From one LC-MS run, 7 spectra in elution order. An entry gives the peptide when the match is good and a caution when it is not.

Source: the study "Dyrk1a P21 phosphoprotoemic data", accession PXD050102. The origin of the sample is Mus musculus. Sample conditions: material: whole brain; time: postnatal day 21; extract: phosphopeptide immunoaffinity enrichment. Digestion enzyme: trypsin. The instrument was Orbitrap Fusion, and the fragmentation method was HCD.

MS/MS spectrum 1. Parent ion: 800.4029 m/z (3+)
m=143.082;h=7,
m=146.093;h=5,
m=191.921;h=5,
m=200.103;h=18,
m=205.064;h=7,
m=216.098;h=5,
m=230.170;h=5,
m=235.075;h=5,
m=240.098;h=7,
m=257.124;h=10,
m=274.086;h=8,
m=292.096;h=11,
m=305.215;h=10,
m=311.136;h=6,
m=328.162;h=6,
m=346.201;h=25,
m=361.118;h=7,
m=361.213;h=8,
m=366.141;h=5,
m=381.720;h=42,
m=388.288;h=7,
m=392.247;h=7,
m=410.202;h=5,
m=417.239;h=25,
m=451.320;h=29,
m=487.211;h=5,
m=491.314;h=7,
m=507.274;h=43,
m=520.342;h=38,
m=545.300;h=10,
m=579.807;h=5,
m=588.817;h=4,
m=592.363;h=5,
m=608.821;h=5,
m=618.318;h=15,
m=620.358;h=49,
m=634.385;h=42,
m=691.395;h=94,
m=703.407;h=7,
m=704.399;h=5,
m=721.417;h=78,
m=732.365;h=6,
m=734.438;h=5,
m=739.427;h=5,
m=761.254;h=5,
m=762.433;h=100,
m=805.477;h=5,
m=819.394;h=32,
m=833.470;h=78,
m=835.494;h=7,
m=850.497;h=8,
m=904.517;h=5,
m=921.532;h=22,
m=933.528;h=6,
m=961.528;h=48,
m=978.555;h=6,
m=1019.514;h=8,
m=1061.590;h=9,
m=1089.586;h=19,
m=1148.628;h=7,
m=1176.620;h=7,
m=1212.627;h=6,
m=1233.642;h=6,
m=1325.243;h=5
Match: [+304.2071]-SDIAAAQQSGM[+15.9949]SLSNS[+79.9663]K[+304.2071]
Confidence in the match: near certain, 99%
Theoretical neutral mass: 2398.1697 Da; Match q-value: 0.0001; Taxon: Mus musculus; Residues the ladder does not order: S12-L13
Explained peaks: int. AA 143.082, int. AQ 200.103, int. GM[+15.9949] 205.064, int. QS 216.098, int. M[+15.9949]S 235.075, int. QQ 257.124, int. SGM[+15.9949]-H2O 274.086, int. SGM[+15.9949] 292.096, whole tag 305.215, int. AQQ 328.162, y4-H3PO4(2+) 361.213, b1 392.247, y4(2+) 410.202, y1 451.320, b2 507.274, y2-H3PO4 520.342, a3 592.363, y2 618.318, b3 620.358, y3-H3PO4 634.385, b4 691.395, y4-H3PO4 721.417, y3 732.365, a5 734.438, b5 762.433, a6 805.477, y4 819.394, b6 833.470, y6-H3PO4 921.532, a7 933.528, b7 961.528, y6 1019.514, a8 1061.590, b8 1089.586, a9 1148.628, b9 1176.620, y9-H3PO4 1212.627, b10 1233.642

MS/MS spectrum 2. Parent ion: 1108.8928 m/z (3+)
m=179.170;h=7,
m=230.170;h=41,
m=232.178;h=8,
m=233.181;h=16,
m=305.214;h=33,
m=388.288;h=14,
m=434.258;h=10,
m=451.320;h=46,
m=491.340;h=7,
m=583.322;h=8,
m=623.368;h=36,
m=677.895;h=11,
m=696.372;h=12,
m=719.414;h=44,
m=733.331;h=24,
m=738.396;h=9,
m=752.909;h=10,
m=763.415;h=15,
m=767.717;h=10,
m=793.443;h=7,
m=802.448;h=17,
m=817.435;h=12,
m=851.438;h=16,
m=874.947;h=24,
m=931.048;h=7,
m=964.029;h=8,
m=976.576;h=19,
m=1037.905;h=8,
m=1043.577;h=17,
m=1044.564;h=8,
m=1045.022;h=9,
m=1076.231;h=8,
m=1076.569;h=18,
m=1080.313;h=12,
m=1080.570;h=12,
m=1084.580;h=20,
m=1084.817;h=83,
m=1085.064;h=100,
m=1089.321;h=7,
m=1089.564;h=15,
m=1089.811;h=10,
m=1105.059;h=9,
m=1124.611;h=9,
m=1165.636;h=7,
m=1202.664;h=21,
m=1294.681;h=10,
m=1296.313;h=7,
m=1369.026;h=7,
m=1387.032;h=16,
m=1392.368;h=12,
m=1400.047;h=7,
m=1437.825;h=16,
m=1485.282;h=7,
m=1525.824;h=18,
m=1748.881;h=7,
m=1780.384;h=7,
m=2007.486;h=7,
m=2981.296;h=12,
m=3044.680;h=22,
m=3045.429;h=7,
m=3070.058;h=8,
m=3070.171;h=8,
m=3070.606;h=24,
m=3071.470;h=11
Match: [+304.2071]-TSNSVEK[+304.2071]T[+79.9663]PS[+79.9663]PPEPEPAGTAQK[+304.2071]
Confidence in the match: very likely, 90%
Theoretical neutral mass: 3323.6509 Da; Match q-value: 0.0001; Taxon: Mus musculus; Residues the ladder does not order: T1-V5, E6-K7, T8-S10, P11-E13, P14-E15, P16-Q21
Explained peaks: whole tag 305.214, y1 451.320, b7(2+) 677.895, b8-H3PO4(2+) 719.414, y12(2+) 763.415, b5 793.443, b10-H3PO4(2+) 851.438, y7 976.576, precursor-H3PO4(3+) 1076.231, precursor-H3PO4(3+) isotope 1076.569, y9 1202.664, b8-H3PO4 1437.825, y12 1525.824

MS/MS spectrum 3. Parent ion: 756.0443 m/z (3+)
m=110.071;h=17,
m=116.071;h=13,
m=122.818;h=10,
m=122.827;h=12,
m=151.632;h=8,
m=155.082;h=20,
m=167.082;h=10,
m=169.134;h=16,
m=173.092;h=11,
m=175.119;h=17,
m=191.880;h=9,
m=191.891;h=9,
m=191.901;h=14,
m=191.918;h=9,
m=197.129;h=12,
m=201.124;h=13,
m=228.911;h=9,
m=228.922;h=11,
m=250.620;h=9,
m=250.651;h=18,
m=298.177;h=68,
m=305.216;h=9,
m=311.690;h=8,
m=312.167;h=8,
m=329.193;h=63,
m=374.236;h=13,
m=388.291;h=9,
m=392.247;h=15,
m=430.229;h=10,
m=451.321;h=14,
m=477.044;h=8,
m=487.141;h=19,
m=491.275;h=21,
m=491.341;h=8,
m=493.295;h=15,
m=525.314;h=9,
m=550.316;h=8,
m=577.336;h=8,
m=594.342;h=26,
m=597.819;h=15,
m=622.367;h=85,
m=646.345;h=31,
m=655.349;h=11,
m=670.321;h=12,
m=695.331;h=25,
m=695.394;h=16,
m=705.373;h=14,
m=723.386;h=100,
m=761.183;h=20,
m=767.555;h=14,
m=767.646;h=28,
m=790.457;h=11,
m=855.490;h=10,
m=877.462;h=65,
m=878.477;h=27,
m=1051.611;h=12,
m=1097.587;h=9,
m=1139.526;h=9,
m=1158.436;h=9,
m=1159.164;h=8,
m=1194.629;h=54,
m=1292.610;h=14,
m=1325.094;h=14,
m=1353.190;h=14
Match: [+304.2071]-STTEPGPPGYSVS[+79.9663]PPVPGR
Confidence in the match: very likely, 95%
Next best: [+304.2071]-STTEPGPPGYS[+79.9663]VSPPVPGR (long shot, 5%)
Same sequence; the site is what is uncertain.
Theoretical neutral mass: 2265.1003 Da; Taxon: Mus musculus; Residues the ladder does not order: P5-G6, P8-S13, P15-V16, P17-G18
Explained peaks, taking the likeliest candidate: int. PG 155.082, int. PV-CO 169.134, y1 175.119, int. PV 197.129, whole tag 305.216, y6(2+) 311.690, y3-NH3 312.167, y3 329.193, b1 392.247, b2 493.295, y5 525.314, b3 594.342, y12-H3PO4(2+) 597.819, y6 622.367, y13-H3PO4(2+) 646.345, y13(2+) 695.331, a4 695.394, b4-H2O 705.373, b4 723.386, y8-H3PO4 790.457, b6 877.462, y12-H3PO4 1194.629, y12 1292.610

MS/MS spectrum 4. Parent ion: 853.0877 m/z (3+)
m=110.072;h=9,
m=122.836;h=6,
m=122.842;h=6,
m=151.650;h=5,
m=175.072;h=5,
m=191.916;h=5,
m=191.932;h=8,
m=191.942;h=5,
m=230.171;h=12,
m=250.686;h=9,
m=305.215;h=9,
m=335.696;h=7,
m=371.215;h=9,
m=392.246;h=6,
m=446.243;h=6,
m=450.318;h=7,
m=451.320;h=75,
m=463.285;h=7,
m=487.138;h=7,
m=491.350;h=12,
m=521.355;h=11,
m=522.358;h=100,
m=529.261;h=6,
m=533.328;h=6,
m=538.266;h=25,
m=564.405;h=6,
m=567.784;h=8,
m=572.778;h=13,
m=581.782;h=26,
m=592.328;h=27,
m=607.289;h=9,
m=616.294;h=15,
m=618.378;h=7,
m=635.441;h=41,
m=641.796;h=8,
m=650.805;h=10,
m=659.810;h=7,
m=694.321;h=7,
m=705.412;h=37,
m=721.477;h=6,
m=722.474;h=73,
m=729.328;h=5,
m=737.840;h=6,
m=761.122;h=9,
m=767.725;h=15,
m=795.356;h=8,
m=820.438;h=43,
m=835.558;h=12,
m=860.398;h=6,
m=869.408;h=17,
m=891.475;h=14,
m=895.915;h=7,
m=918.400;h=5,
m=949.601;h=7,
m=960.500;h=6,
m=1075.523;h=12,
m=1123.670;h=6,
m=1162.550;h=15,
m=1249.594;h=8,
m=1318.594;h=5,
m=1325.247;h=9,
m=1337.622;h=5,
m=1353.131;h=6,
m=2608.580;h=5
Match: [+304.2071]-SAELDAS[+79.9663]DSSSSSNLSLAK[+304.2071]
Confidence in the match: very likely, 95%
Theoretical neutral mass: 2556.2453 Da; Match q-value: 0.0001; Taxon: Mus musculus; Residues the ladder does not order: S7-S11
Explained peaks: int. SS 175.072, whole tag 305.215, b1 392.246, y1 451.320, b2 463.285, y2 522.358, b3 592.328, y3 635.441, b4 705.412, y4 722.474, b5 820.438, y5 835.558, y14(2+) 869.408, b6 891.475, y6 949.601, b7-H3PO4 960.500, b8-H3PO4 1075.523, y8 1123.670, b9-H3PO4 1162.550, b10-H3PO4 1249.594

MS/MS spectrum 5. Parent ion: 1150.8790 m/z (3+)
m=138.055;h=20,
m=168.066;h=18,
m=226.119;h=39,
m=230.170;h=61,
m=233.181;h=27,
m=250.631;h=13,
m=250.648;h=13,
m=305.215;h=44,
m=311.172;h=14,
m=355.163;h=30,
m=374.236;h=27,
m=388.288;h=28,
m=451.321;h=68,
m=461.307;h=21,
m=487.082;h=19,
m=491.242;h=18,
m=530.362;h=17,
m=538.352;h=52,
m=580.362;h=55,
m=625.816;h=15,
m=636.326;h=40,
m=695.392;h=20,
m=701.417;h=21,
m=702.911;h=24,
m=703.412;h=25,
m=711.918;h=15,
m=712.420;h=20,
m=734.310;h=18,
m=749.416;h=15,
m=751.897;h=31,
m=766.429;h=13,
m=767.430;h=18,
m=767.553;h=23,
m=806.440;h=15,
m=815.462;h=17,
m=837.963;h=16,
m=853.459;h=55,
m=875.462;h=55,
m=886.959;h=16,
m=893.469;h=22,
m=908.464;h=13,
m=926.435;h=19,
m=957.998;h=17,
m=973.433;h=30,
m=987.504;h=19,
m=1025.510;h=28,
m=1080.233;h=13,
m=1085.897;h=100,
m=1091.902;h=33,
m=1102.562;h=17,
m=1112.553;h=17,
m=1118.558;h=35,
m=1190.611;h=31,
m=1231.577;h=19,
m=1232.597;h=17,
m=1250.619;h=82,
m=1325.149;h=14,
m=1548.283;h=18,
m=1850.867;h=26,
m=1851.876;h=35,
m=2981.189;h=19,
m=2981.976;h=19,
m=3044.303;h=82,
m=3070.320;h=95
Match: [+304.2071]-S[+79.9663]FDLGS[+79.9663]PK[+304.2071]PGDETTPQGDSADEK[+304.2071]
Confidence in the match: very likely, 95%
Theoretical neutral mass: 3449.6098 Da; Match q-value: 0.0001; Taxon: Mus musculus; Residues the ladder does not order: S1-D3, L4-S6, P7-K8, P9-T14, P15-Q16, G17-D18
Explained peaks: whole tag 305.215, y1 451.321, y2 580.362, y9(2+) 625.816, b3-H3PO4 636.326, y3 695.392, b3 734.310, b4-H3PO4 749.416, b8-H3PO4(2+) 751.897, y4 766.429, b5-H3PO4 806.440, y5 853.459, b11-H2O(2+) 926.435, b6-H3PO4 973.433, y7 1025.510, y17(2+) 1190.611, y9 1250.619, y15 1850.867, b11-H2O 1851.876

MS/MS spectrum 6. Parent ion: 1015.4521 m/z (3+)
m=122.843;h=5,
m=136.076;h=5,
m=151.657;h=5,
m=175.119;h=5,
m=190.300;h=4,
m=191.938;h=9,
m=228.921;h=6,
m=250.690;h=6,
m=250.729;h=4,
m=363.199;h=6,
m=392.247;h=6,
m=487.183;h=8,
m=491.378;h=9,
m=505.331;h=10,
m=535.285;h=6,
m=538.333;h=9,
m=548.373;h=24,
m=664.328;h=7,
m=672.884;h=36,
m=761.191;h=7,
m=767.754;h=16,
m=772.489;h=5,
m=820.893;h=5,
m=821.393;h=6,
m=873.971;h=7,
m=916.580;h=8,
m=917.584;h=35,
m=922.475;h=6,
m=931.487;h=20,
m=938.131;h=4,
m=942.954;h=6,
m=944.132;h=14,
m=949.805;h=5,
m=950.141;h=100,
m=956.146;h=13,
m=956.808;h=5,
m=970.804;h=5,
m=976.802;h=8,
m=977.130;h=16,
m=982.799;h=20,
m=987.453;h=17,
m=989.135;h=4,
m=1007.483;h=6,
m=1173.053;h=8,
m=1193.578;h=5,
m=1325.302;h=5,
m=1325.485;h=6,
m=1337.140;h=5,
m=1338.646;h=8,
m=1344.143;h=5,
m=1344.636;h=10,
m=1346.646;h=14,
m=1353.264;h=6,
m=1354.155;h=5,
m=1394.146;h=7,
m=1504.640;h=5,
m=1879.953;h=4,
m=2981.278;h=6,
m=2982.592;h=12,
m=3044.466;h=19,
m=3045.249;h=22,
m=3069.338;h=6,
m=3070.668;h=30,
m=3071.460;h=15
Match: [+304.2071]-SLPAVFRPGDSSVEDGQS[+79.9663]S[+79.9663]EATTSR
Confidence in the match: very likely, 90%
Theoretical neutral mass: 3043.3498 Da; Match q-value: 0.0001; Taxon: Mus musculus; Residues the ladder does not order: P3-V5, F6-R7, P8-D10, S11-E14, G16-S19, A21-T22, T23-S24
Explained peaks: y1 175.119, y3 363.199, b1 392.247, b2 505.331, y5 535.285, b7(2+) 538.333, y6 664.328, b10(2+) 672.884, b5 772.489, b14(2+) 873.971, b15-H2O(2+) 922.475, b15(2+) 931.487, precursor-H3PO4(3+) 982.799

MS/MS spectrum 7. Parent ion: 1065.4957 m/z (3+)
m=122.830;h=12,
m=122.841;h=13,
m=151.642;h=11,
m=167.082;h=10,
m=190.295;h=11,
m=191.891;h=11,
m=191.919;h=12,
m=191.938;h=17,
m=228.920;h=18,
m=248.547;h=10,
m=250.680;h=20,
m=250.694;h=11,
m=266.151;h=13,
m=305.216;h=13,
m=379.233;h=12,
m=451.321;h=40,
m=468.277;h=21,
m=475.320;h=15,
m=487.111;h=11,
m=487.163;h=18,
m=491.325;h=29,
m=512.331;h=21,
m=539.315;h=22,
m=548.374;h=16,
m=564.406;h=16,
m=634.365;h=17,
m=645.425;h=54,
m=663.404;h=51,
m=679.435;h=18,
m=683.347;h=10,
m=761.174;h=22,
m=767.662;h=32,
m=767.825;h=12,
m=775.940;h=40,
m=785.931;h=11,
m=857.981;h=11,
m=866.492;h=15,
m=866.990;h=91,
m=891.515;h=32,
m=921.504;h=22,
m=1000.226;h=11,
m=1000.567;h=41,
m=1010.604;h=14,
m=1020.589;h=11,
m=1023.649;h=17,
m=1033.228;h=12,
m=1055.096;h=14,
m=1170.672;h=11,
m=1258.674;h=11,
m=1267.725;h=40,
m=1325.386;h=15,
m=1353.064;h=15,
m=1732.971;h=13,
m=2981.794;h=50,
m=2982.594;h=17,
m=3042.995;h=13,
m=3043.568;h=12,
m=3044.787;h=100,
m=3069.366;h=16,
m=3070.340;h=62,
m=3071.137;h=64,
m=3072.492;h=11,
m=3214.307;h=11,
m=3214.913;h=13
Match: [+304.2071]-YAPTTT[+79.9663]PS[+79.9663]PEDGFEVQPLHPDK[+304.2071]
Confidence in the match: toss-up, 45%
Next best: [+304.2071]-YAPT[+79.9663]TTPS[+79.9663]PEDGFEVQPLHPDK[+304.2071] (long shot, 25%); [+304.2071]-YAPTT[+79.9663]TPS[+79.9663]PEDGFEVQPLHPDK[+304.2071] (long shot, 20%)
Same sequence; the site is what is uncertain.
Taxon: Mus musculus
Explained peaks, taking the likeliest candidate: whole tag 305.216, y1 451.321, b1 468.277, b2 539.315, y3 663.404, y11(2+) 785.931, b6-H3PO4 921.504, y6 1010.604